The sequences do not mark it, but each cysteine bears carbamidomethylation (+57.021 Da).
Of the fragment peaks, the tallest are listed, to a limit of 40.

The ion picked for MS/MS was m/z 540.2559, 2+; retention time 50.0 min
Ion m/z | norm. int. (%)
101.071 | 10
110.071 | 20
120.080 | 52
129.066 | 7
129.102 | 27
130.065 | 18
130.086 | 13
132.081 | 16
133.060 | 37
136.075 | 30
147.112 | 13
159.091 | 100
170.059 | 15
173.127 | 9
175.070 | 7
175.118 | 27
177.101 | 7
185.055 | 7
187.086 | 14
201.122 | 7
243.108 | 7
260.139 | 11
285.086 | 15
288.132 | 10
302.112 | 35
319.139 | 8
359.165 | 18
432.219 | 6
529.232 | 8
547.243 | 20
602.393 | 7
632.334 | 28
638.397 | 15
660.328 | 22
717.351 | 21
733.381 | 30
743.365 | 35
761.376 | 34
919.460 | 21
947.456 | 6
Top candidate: RSDTSLTWN 99%
Chemical formula: C45H70N14O17 | Explained intensity: 55% | Backbone bonds with an ion: 5 of 8 | Protein's organism: Homo sapiens | Termini: one end was not made by the enzyme | Order not fixed by the main ion series: R1-D3, T4-S5
Interpreted peaks: y1 (133.060) | Imm-W (159.091) | int(SL-CO) (173.127) | int(SL) (201.122) | int(TW-CO) (260.139) | int(TW) (288.132) | y2-NH3 (302.112) | y2 (319.139) | b3 (359.165) | b5-H2O (529.232) | b5 (547.243) | a6 (632.334) | b6 (660.328) | a7 (733.381) | b7-H2O (743.365) | b7 (761.376) | a8 (919.460) | b8 (947.456)

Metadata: Species in the dataset: Mycobacterium tuberculosis and Homo sapiens. Proteins digested by filter-aided sample preparation (FASP) with trypsin; shotgun LC-MS/MS on an Ultimate 3000 nano-LC coupled to a Q Exactive mass spectrometer, data-dependent acquisition. Sample details: extract: FASP tryptic digest. Digestion was done with trypsin. Instrument used: Q Exactive. Fragmentation used: HCD.